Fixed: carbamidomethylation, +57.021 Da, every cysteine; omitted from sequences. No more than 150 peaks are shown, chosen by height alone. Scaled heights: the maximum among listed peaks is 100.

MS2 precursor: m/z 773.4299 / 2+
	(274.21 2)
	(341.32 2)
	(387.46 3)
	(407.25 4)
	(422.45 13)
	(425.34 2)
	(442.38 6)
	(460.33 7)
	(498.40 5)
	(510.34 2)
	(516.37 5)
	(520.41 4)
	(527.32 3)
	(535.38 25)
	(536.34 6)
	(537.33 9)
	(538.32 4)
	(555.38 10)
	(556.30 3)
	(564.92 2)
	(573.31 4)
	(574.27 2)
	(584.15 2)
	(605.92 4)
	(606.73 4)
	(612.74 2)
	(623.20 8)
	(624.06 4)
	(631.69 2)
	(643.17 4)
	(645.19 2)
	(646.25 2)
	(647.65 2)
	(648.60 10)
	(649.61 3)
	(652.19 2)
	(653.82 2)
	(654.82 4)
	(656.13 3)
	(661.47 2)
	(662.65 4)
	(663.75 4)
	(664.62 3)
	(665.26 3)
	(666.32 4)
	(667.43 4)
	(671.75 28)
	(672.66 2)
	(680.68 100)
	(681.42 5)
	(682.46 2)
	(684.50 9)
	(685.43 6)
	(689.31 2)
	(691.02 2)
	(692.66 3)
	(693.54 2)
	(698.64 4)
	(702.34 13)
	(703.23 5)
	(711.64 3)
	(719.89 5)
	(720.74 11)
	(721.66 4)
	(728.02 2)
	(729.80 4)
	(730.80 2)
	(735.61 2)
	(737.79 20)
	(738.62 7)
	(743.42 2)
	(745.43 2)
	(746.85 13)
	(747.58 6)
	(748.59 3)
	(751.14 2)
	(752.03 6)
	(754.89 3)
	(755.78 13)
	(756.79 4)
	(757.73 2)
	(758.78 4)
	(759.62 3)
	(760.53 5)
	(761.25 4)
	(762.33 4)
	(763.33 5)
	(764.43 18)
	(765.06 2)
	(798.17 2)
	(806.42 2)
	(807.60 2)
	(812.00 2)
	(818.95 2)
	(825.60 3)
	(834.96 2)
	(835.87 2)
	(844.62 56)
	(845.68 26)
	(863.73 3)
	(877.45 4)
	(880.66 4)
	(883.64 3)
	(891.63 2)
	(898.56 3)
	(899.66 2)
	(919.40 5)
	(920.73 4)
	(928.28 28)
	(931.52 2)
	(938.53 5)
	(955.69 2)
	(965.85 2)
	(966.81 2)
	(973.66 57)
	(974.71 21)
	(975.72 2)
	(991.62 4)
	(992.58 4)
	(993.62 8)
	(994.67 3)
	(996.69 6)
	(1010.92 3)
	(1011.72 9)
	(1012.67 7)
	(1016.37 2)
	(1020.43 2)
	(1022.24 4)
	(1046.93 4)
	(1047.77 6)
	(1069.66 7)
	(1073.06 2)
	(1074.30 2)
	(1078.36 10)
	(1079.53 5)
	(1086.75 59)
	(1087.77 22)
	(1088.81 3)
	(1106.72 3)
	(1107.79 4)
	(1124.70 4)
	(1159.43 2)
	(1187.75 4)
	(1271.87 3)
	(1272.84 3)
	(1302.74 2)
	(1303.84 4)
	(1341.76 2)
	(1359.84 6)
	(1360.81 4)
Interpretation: SVGN[+0.9840]TIEPVILFQK - 95%
Chemical formula: C71H116N16O22
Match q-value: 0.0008
Precursor neutral mass: 1544.845 Da
Annotated peaks: 422.45 -> y3, 535.38 -> y4, 648.60 -> y5, 747.58 -> y6, 844.62 -> y7, 973.66 -> y8, 1086.75 -> y9, 1187.75 -> y10, 1302.74 -> y11, 1359.84 -> y12, 680.68 -> y12²⁺, 460.33 -> b5, 573.31 -> b6, 702.34 -> b7, 898.56 -> b9, 1011.72 -> b10, 1124.70 -> b11, 1271.87 -> b12, 955.69 -> y8-H2O, 671.75 -> y12-H2O²⁺, 341.32 -> b4-H2O, 555.38 -> b6-H2O, 684.50 -> b7-H2O, 993.62 -> b10-H2O, 1106.72 -> b11-H2O, 764.43 -> precursor-H2O²⁺, 536.34 -> y4 M+1, 574.27 -> b6 M+1, 649.61 -> y5 M+1, 703.23 -> b7 M+1, 748.59 -> y6 M+1, 845.68 -> y7 M+1, 974.71 -> y8 M+1, 1012.67 -> b10 M+1, 1087.77 -> y9 M+1, 1272.84 -> b12 M+1, 1360.81 -> y12 M+1

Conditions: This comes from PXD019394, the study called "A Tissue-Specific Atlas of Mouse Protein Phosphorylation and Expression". Species sampled: Mus musculus. The sample: run type: fraction series; material: brain; extract: whole proteome, in-gel tryptic digest; fraction: 1. Digestion of the proteins employed trypsin. MS/MS on LTQ Orbitrap, fragmentation by CID. The fragment scans are low resolution (about ±0.5 m/z).